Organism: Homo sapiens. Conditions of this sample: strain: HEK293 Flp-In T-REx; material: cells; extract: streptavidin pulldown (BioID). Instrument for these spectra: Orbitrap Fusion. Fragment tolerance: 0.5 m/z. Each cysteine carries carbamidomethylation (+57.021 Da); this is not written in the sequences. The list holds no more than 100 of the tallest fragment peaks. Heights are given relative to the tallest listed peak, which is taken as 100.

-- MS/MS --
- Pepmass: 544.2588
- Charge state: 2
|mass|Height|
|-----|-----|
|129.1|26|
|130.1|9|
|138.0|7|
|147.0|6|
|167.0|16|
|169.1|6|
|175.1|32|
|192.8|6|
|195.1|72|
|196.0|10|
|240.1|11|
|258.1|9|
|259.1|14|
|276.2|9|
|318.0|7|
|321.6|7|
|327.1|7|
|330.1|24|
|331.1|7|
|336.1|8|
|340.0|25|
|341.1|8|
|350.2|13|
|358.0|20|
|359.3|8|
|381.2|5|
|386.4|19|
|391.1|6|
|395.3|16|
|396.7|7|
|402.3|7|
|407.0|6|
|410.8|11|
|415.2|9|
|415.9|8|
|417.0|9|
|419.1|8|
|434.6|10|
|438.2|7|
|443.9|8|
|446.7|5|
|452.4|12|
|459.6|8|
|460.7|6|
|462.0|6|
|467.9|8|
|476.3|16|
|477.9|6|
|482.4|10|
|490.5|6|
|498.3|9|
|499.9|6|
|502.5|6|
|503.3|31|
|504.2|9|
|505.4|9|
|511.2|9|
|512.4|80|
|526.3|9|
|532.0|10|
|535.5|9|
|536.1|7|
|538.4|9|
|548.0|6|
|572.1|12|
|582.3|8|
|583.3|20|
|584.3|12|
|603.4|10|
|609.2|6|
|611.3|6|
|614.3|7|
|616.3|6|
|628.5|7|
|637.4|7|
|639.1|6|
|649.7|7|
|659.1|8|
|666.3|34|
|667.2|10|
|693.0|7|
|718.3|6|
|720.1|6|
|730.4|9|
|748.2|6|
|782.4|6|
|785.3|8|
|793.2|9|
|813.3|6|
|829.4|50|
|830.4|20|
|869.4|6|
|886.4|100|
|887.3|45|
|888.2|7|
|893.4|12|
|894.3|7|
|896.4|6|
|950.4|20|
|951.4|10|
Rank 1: HGYM[Oxidation]GHLTR [almost certain]
Elemental formula: C46H70N16O13S
Calculated monoisotopic mass: 1086.5029 Da
Precursor error: +0.1 ppm
Explained intensity: 24%
Backbone bonds with an ion: 7 of 8
Protein: Serine/threonine-protein phosphatase 6 regulatory subunit 3 (PPP6R3, Q5H9R7)
Protein's organism: Homo sapiens
Stretches of unproven order: H6-L7
Fragment matches: 175.1 y1 | 276.2 y2 | 526.3 y4 | 583.3 y5 | 730.4 y6 | 893.4 y7 | 950.4 y8 | 195.1 b2 | 358.0 b3 | 258.1 y2-H2O | 259.1 y2-NH3 | 340.0 b3-H2O | 167.0 a2 | 330.1 a3 | 535.5 prec-H2O^2+ | 894.3 y7 isotope | 951.4 y8 isotope